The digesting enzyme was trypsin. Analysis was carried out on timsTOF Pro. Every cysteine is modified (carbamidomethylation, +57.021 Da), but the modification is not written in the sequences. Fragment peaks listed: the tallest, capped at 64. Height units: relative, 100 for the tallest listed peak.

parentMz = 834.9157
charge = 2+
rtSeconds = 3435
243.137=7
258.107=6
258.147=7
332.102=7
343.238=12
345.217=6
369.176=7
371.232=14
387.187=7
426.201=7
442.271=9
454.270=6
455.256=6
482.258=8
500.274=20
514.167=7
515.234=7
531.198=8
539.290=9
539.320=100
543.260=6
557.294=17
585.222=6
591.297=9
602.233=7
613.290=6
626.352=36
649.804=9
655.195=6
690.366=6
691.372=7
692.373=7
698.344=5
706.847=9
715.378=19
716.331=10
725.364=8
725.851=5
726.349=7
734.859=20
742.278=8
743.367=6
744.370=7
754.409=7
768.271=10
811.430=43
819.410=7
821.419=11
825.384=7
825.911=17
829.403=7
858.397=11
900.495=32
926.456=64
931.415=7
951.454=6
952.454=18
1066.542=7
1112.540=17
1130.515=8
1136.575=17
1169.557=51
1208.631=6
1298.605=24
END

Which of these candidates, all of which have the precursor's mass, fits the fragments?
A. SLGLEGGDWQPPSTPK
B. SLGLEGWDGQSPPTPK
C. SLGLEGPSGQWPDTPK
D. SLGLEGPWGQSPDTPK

B

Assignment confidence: high, 99%
Assignments:
243.137 → int LE
258.147 → b3
345.217 → y3
371.232 → b4
442.271 → y4
482.258 → b5-H2O
500.274 → b5
539.290 → b6-H2O
539.320 → y5
557.294 → b6
626.352 → y6
649.804 → y12++
715.378 → a7
725.364 → b7-H2O
725.851 → y14-H2O++
726.349 → y14-NH3++
734.859 → y14++
743.367 → b7
754.409 → y7
811.430 → y8
825.911 → parent-H2O++
858.397 → b8
926.456 → y9
1112.540 → y10
1130.515 → b11
1169.557 → y11
1298.605 → y12